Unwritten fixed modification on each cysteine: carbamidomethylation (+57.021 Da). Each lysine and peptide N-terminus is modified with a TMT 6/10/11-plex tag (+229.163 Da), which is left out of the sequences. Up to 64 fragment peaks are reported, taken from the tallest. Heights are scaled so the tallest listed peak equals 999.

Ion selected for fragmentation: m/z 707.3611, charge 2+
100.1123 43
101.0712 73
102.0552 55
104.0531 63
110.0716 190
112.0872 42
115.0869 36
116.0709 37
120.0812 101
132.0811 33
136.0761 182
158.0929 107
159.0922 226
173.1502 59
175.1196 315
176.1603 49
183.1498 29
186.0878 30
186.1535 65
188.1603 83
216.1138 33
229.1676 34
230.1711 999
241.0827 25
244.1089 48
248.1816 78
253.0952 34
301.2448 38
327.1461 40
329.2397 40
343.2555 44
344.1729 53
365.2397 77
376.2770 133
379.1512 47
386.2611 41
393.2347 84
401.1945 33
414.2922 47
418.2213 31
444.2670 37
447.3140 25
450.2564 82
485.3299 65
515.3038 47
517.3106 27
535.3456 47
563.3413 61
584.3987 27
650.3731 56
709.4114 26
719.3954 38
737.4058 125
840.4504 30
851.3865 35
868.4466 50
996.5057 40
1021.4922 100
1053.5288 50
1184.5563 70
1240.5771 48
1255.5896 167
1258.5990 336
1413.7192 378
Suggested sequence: YGLSSMQGWR
Posterior probability: 0.99
Also possible: none close
Elemental formula: C60[13C]4H97N16[15N]O17S
Calculated mass: 1412.7074 Da
Precursor error: +0.2 ppm
Matched intensity: 59%
Cleavages seen: 9 of 9
Measured neutral mass: 1412.708 Da
Order not fixed by the main ion series: none
Marked peaks: immonium Q = 101.0712; immonium M = 104.0531; immonium R-NH3 = 112.0872; immonium Y = 136.0761; y1-NH3+ = 158.0929; immonium W = 159.0922; y1+ = 175.1196; cleaved tag = 230.1711; y2-NH3+ = 344.1729; a1+ = 365.2397; b1+ = 393.2347; y3-NH3+ = 401.1945; y3+ = 418.2213; b2+ = 450.2564; a3+ = 535.3456; b3+ = 563.3413; b4+ = 650.3731; a5+ = 709.4114; b5-H2O+ = 719.3954; b5+ = 737.4058; a6+ = 840.4504; y7+ = 851.3865; b6+ = 868.4466; b7+ = 996.5057; y9+ = 1021.4922; b8+ = 1053.5288; parent+ = 1413.7192

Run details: Organism(s): Homo sapiens. The sample: strain: iPSC line with NKX2-1 GFP and SFTPC tdTomato reporters; material: iPSC-derived alveolar epithelial type 2 cells; genotype: doxycycline-inducible KRAS G12D in AAVS1; extract: whole proteome; tmt mix: doxycycline vs vehicle. Enzymatic digestion was performed using trypsin. Spectrometer: Q Exactive HF-X. The software merged each recognised isotope cluster into one peak at charge 1.